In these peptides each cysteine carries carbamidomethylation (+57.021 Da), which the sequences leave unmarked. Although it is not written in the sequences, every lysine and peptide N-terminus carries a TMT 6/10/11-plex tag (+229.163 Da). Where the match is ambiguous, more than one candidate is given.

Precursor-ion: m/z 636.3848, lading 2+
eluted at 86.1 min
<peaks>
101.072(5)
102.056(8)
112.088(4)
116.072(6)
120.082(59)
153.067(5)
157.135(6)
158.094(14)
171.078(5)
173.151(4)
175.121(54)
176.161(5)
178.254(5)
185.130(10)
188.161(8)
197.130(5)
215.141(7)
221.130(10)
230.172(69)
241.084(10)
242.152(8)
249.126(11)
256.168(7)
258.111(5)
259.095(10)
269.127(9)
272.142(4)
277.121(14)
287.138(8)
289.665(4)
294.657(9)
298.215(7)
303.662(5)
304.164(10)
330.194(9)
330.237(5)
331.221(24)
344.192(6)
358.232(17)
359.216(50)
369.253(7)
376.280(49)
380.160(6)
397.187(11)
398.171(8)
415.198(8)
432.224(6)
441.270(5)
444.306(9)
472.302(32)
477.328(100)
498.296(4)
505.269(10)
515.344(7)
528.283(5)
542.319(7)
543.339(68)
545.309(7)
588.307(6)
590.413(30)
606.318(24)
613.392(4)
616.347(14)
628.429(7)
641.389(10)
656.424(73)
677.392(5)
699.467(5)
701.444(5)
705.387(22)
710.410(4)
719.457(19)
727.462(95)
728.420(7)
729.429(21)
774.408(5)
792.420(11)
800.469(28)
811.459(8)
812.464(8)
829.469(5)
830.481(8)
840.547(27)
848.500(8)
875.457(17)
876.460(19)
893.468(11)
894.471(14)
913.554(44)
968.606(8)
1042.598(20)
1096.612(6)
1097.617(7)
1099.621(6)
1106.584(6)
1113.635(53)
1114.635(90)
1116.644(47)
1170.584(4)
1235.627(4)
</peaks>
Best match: ELALALQER
Chance of being right: 0.99
Modified residues: only the fixed ones
Formula: C53[13C]4H99N14[15N]O17
Precursor mass error: +8.1 ppm
Matched intensity: 43%
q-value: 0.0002
Protein match: Precorrin-6x reductase (Dhaf_1301, B8G239)
Location: 14-22
Observed mass: 1270.755 Da
Fragment annotation:
* 175.121 = y1
* 304.164 = y2
* 432.224 = y3
* 545.309 = y4
* 616.347 = y5
* 729.429 = y6
* 800.469 = y7
* 913.554 = y8
* 359.216 = b1
* 472.302 = b2
* 543.339 = b3
* 656.424 = b4
* 727.462 = b5
* 840.547 = b6
* 968.606 = b7
* 158.094 = y1-NH3
* 287.138 = y2-NH3
* 415.198 = y3-NH3
* 528.283 = y4-NH3
* 331.221 = a1
* 444.306 = a2
* 515.344 = a3
* 628.429 = a4
* 699.467 = a5
* 256.168 = internal-ALA
* 298.215 = internal-LAL
* 369.253 = internal-LALA
* 101.072 = imm(Q)
* 102.056 = imm(E)
* 112.088 = imm(R-NH3)
* 230.172 = tag ion

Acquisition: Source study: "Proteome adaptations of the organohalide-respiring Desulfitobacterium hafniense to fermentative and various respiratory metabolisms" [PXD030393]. The sample material stems from Desulfitobacterium hafniense DCB-2. The enzyme used for digestion was trypsin. Which instrument and fragmentation? Orbitrap Fusion Lumos and HCD.